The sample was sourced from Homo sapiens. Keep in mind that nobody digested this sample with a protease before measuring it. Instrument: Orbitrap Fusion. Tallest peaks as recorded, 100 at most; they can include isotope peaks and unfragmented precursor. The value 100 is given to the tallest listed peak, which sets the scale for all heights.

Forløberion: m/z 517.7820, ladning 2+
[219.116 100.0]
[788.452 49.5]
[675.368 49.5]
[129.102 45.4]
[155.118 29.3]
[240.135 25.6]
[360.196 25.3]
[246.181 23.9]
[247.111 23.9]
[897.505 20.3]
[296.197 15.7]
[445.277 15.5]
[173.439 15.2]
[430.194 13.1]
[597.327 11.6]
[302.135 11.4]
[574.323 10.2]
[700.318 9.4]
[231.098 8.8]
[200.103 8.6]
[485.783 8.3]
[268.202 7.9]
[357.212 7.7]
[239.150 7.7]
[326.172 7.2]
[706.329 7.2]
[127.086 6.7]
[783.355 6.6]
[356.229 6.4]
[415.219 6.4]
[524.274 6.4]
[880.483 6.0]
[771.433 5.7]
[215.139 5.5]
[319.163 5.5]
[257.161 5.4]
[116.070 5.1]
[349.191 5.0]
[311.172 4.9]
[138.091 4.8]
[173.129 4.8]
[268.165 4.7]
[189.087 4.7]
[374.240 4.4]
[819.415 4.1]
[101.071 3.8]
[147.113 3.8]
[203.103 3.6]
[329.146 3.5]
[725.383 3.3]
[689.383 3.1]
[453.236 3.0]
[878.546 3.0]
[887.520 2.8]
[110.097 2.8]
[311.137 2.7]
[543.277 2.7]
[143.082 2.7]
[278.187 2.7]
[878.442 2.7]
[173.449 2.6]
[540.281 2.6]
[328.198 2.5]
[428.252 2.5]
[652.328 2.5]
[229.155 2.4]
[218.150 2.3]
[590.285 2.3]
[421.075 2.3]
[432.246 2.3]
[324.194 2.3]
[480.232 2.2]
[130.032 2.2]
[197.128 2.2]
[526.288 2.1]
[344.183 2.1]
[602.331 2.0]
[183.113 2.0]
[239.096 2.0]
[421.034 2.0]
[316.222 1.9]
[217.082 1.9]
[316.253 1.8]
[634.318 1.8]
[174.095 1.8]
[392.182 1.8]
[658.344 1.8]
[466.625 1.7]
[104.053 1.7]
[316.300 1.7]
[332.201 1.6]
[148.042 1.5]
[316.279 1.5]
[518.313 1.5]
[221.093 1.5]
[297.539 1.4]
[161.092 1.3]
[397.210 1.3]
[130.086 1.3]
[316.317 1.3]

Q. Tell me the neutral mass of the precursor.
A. M = (m/z − 1.00728) × 2 = 1033.549 Da.

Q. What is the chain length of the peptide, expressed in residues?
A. 9 amino acid residues.

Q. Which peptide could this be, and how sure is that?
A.
- M[Oxidation]VITEAQKV: 0.99

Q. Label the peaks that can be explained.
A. 246.181 y2 | 374.240 y3 | 445.277 y4 | 574.323 y5 | 675.368 y6 | 788.452 y7 | 887.520 y8 | 247.111 b2 | 360.196 b3 | 590.285 b5 | 229.155 y2-NH3 | 356.229 y3-H2O | 357.212 y3-NH3 | 428.252 y4-NH3 | 658.344 y6-NH3 | 771.433 y7-NH3 | 183.113 b2-CH4SO | 296.197 b3-CH4SO | 526.288 b5-CH4SO | 597.327 b6-CH4SO | 725.383 b7-CH4SO | 219.116 a2 | 332.201 a3 | 485.783 precursor-CH4SO(2+) | 197.128 internal IT-H2O | 200.103 internal AQ | 203.103 internal TE-CO | 215.139 internal IT | 231.098 internal TE | 257.161 internal QK | 302.135 internal TEA | 311.137 internal EAQ-H2O | 326.172 internal ITE-H2O | 328.198 internal AQK | 329.146 internal EAQ | 344.183 internal ITE | 415.219 internal ITEA | 430.194 internal TEAQ | 101.071 Q immonium | 104.053 M immonium

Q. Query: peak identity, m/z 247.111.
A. m/z 247.111 corresponds to b2, i.e. the first 2 residues (MV), charge 1+.

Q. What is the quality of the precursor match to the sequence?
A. Computed m/z 517.7812, giving +1.6 ppm error.

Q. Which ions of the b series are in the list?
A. b2, b3 and b5.

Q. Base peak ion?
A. At m/z 219.116 the ion is a2, which denotes the first 2 residues (MV), charge 1+, minus CO.